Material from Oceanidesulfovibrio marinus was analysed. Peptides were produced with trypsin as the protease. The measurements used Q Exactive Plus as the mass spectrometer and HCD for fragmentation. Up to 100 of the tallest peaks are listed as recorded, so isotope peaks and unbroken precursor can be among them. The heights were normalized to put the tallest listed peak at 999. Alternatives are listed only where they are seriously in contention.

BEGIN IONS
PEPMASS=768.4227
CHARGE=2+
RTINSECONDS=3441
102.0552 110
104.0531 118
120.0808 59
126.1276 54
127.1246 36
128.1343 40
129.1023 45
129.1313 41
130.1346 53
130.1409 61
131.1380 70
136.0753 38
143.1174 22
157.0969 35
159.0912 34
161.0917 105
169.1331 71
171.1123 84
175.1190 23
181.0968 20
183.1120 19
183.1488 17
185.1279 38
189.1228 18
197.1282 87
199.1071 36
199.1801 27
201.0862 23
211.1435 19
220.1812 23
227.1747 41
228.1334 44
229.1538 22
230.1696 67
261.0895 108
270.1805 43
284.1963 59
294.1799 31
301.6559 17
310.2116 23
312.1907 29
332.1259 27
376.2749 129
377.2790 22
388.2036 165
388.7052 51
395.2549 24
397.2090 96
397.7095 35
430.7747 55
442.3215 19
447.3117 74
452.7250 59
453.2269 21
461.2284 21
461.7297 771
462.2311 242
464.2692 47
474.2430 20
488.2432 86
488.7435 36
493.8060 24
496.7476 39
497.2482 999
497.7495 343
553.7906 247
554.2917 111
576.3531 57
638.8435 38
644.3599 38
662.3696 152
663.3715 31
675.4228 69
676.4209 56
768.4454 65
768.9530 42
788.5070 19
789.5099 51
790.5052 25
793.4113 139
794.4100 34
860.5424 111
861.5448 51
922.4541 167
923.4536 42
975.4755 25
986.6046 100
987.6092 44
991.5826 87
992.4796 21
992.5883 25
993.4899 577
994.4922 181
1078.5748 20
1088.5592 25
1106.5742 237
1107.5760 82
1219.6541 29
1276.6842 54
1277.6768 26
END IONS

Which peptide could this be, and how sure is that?
[+229.1629]-FSPTMEALLGVAA, 0.99

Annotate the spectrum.
161.09 (y2); 464.27 (b2); 662.37 (b4); 793.41 (b5); 922.45 (b6); 993.49 (b7); 1106.57 (b8); 1219.65 (b9); 1276.68 (b10); 644.36 (b4-H2O); 975.48 (b7-H2O); 1088.56 (b8-H2O); 1078.57 (a8); 228.13 (internal-GVA); 270.18 (internal-LGV); 284.20 (internal-LLG); 332.13 (internal-MEA); 102.06 (E immonium); 104.05 (M immonium); 120.08 (F immonium); 230.17 (intact tag); 126.13 (reporter ion); 127.12 (reporter ion); 128.13 (reporter ion); 129.13 (reporter ion); 130.13 (reporter ion); 130.14 (reporter ion); 131.14 (reporter ion); 663.37 (b4 isotope); 794.41 (b5 isotope); 923.45 (b6 isotope); 994.49 (b7 isotope); 1107.58 (b8 isotope); 1277.68 (b10 isotope)

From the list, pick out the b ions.
b2, b4, b5, b6, b7, b8, b9 and b10.